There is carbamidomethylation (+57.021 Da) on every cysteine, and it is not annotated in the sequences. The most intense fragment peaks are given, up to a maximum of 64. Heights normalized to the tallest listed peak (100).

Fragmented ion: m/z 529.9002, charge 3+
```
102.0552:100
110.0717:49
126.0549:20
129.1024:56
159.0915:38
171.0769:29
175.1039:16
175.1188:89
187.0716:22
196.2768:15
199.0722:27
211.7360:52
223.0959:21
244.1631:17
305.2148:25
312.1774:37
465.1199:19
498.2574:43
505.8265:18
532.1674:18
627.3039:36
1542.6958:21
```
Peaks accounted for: 102.0552 is immonium E | 110.0717 is immonium H | 159.0915 is immonium W | 171.0769 is a2 | 175.1188 is y1 | 187.0716 is internal GE | 199.0722 is b2 | 312.1774 is y2 | 498.2574 is y3 | 532.1674 is b5 | 627.3039 is y4
Peptide matches:
  (-17.03)-QSGEM(+15.99)KEATEWHR: 99%
Modified residues: cyclisation to pyroglutamate on the N-terminus and oxidation on M5
Chemical formula: C66H98N20O24S
Calculated monoisotopic mass: 1586.6784 Da
Precursor mass error: +0.3 ppm
Explained intensity: 64%
Backbone bonds with an ion: 6 of 12
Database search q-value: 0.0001
Protein match: Single-stranded DNA-binding protein (ssb, P59927)
Location: 43-55
Species: Cupriavidus necator
Observed mass: 1586.679 Da
Order not shown by the fragments: Q1-S2, G3-M5, K6-T9

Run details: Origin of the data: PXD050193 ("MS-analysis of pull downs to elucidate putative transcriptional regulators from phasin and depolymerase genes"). Sample: Cupriavidus necator H16. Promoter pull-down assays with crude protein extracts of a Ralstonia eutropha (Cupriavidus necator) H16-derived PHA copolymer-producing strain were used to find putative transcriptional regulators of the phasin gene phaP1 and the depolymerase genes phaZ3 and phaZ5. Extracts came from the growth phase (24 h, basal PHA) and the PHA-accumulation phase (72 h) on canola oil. Biotinylated promoter DNA on streptavidin magnetic beads pulled down proteins from French-press lysates. Eluates were separated by SDS-PAGE, then in-gel reduced, alkylated and trypsin-digested, and desalted on C18 StageTips. Analysis used a 50 cm C18 nanoLC column on a Q Exactive HF, DDA top10 HCD. Conditions of this sample: strain: Re2058/pCB113 (derived from H16); material: promoter pull-down eluate from crude protein extract; medium: mineral salts medium with canola oil and urea; treatment: promoter DNA pull-down. Proteolytic enzyme: trypsin. Data were collected on Q Exactive HF. The peak lists were processed by MaxQuant, which moves fragments of known charge to their 1+ m/z.